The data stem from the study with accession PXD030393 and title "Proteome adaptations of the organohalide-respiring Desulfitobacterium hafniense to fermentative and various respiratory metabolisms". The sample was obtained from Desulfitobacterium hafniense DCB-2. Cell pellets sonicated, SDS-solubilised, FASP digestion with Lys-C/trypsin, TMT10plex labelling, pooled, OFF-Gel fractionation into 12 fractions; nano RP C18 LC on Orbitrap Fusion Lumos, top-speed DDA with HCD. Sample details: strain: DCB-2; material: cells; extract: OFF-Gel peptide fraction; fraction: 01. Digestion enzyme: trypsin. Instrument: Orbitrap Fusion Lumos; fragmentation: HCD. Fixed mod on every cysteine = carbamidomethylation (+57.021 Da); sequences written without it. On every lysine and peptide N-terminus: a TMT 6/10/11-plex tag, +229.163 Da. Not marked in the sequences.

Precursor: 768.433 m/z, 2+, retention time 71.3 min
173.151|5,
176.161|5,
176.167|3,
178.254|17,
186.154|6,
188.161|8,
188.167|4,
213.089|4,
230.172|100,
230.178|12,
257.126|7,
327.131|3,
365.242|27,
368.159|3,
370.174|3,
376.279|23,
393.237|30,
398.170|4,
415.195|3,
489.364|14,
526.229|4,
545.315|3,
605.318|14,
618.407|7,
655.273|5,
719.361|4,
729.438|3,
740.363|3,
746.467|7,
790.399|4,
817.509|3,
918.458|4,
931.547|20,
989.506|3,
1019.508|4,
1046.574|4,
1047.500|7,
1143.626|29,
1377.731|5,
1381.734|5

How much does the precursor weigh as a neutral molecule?
1534.851 Da, i.e. (m/z − 1.00728) × 2.

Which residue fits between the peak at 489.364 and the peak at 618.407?
The two peaks differ by 129.043; this matches glutamate (E), residue mass 129.043.

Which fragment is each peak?
- y1+, 376.279
- y2+, 489.364
- y3+, 618.407
- y4+, 746.467
- y5+, 817.509
- y7+, 931.547
- y8+, 1046.574
- y9+, 1143.626
- b1+, 393.237
- b3+, 605.318
- b5+, 719.361
- b6+, 790.399
- b7+, 918.458
- b8+, 1047.500
- y4-NH3+, 729.438
- a1+, 365.242
- a8+, 1019.508
- int. PD, 213.089
- int. GAQ, 257.126
- int. PDGG, 327.131
- int. PDGGA, 398.170
- int. PDGGAQ, 526.229
- tag ion, 230.172

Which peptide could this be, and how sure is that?
YPDGGAQELK - 99%